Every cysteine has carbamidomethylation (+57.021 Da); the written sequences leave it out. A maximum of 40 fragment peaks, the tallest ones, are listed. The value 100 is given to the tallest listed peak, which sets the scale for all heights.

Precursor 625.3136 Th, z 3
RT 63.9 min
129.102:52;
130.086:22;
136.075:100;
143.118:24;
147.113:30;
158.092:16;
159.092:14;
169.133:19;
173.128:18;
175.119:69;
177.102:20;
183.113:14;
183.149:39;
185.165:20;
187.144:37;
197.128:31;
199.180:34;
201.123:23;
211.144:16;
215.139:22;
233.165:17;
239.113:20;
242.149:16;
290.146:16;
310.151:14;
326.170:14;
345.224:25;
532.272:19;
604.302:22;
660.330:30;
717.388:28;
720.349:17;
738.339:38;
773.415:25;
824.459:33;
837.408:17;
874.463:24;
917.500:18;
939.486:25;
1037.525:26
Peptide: THAAEDIVYTLQLEDR (prob. 99%)
Calculated mass: 1872.9218 Da | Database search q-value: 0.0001 | Protein: Fibronectin type III domain-containing protein 3B (FNDC3B, Q53EP0) | Observed mass: 1872.919 Da
Matched peaks:
129.102:52 (none);
130.086:22 (none);
136.075:100 (Imm-Y);
143.118:24 (none);
147.113:30 (none);
158.092:16 (y1-NH3);
159.092:14 (none);
169.133:19 (none);
173.128:18 (none);
175.119:69 (y1);
177.102:20 (none);
183.113:14 (none);
183.149:39 (none);
185.165:20 (none);
187.144:37 (none);
197.128:31 (none);
199.180:34 (none);
201.123:23 (none);
211.144:16 (none);
215.139:22 (none);
233.165:17 (none);
239.113:20 (b2);
242.149:16 (none);
290.146:16 (y2);
310.151:14 (b3);
326.170:14 (none);
345.224:25 (none);
532.272:19 (y4);
604.302:22 (none);
660.330:30 (y5);
717.388:28 (none);
720.349:17 (none);
738.339:38 (b7);
773.415:25 (y6);
824.459:33 (none);
837.408:17 (b8);
874.463:24 (y7);
917.500:18 (none);
939.486:25 (none);
1037.525:26 (y8)

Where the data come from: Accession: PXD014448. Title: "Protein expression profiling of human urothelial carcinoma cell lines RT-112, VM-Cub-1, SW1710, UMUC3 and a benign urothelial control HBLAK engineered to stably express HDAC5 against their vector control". The sample derives from Homo sapiens. Recorded for this sample: strain: HBLAK; material: cultured cells; genotype: empty vector control; health: benign urothelial; medium: CnT-Prime epithelial culture medium. The sample was digested using trypsin. Mass spectrometer: Q Exactive. Fragmentation method: HCD.